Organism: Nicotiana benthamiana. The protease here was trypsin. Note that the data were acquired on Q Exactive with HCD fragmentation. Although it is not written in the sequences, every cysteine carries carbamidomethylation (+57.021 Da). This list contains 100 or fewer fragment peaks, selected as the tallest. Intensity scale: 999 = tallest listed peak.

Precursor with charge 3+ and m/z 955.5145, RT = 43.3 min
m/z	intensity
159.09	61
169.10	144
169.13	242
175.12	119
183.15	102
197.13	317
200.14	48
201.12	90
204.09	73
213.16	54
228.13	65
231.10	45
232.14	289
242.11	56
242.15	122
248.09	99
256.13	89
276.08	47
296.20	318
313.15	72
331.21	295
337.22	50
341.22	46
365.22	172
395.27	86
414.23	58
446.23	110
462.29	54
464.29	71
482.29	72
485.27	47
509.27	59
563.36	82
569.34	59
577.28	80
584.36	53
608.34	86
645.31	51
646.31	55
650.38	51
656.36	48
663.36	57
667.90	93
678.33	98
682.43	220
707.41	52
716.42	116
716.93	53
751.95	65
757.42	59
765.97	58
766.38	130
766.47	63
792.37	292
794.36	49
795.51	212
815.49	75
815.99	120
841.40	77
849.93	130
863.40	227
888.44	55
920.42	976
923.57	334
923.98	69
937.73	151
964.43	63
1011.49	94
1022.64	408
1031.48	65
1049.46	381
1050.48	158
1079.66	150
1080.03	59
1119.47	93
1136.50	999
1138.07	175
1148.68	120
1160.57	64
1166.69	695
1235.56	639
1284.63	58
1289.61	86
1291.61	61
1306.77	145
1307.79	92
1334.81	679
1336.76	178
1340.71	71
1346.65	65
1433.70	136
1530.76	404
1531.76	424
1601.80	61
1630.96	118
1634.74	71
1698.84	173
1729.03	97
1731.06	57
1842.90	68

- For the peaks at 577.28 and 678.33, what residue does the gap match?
  For a gap of 101.05, the match is threonine (T), with residue mass 101.05.

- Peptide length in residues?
  It has 28 residues.

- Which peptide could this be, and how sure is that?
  {"IIRDAILQVGSPAPVVVSEGANTMDVGR": "near certain, 99%"}

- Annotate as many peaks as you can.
  175.12 [y1], 232.14 [y2], 331.21 [y3], 446.23 [y4], 577.28 [y5], 678.33 [y6], 792.37 [y7], 863.40 [y8], 920.42 [y9], 1049.46 [y10], 1136.50 [y11], 1235.56 [y12], 1433.70 [y14], 1530.76 [y15], 1601.80 [y16], 1698.84 [y17], 849.93 [y17^2], 1842.90 [y19], 569.34 [b5], 682.43 [b6], 795.51 [b7], 923.57 [b8], 462.29 [b8^2], 1022.64 [b9], 1079.66 [b10], 1166.69 [b11], 667.90 [b13^2], 716.42 [b14^2], 765.97 [b15^2], 815.49 [b16^2], 1729.03 [b17], 1119.47 [y11-17], 841.40 [y17-17^2], 1148.68 [b11-18], 707.41 [b14-18^2], 169.10 [int(PA)], 169.13 [int(PV-28)], 197.13 [int(PV)], 200.14 [int(QV-28)], 228.13 [int(QV)], 242.11 [int(GSP)], 242.15 [int(LQ)], 256.13 [int(SPA)], 296.20 [int(PVV)], 313.15 [int(GSPA)], 341.22 [int(LQV)], 365.22 [int(PAPV)], 395.27 [int(PVVV)], 464.29 [int(PAPVV)], 563.36 [int(PAPVVV)], 766.47 [b15^2 iso1], 1531.76 [y15 iso1]

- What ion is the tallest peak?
  The ion y11 gives the peak at m/z 1136.50; it corresponds to the last 11 residues (SEGANTMDVGR), charge 1+.